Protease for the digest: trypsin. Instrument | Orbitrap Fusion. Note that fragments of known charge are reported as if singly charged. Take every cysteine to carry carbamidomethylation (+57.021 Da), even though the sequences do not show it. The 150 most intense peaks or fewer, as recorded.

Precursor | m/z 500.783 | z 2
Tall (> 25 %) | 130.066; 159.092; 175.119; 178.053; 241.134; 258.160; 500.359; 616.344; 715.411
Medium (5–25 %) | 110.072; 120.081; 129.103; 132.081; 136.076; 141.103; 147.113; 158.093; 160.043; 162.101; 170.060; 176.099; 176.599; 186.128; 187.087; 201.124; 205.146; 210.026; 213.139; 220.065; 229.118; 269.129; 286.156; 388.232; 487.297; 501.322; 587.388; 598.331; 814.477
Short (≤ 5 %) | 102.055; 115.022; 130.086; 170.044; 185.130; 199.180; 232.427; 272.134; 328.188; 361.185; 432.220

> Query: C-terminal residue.
Arginine, symbol R.

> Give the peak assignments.
immonium E at 102.06, y1-NH3 at 158.09, immonium W at 159.09, y1 at 175.12, VE-CO internal at 201.12, VE internal at 229.12, a2 at 258.16, y2-NH3 at 272.13, b2 at 286.16, VVE internal at 328.19, y3 at 388.23, y4 at 487.30, y5-H2O at 598.33, y5 at 616.34, y6 at 715.41, y7 at 814.48

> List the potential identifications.
* WVVEVVNR (secure, 99%)

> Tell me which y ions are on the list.
y1, y3, y4, y5, y6 and y7.